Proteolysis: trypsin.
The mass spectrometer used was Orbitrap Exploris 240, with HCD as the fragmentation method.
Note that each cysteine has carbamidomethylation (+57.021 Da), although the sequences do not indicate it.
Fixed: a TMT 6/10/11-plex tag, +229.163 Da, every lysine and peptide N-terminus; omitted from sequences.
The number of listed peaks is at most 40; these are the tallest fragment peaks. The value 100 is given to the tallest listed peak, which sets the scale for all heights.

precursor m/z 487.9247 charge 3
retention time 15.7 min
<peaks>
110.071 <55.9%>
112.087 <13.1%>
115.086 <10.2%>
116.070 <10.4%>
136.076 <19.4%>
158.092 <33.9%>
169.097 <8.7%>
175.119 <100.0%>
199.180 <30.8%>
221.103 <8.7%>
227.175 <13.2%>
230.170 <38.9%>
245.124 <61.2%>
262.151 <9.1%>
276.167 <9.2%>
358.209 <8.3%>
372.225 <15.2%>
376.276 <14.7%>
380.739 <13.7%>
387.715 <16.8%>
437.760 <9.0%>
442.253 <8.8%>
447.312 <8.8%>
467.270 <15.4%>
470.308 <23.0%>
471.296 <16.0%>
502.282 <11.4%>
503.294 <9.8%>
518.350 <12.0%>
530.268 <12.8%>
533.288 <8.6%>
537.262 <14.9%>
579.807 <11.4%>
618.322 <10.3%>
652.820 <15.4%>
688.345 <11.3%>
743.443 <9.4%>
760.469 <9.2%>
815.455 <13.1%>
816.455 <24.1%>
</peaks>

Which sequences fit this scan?
- GTNADRDNLTR | 0.99

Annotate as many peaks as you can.
112.087: imm(R-NH3)
158.092: y1-NH3
175.119: y1
230.170: tag ion
276.167: y2
372.225: y3-NH3
387.715: y6^2
502.282: b3
503.294: y4
537.262: b8^2
618.322: y5
688.345: b5

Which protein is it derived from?
Caspase-6 (Casp6, O08738), residues 49 to 59.

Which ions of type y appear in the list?
y1, y2, y4, y5 and y6.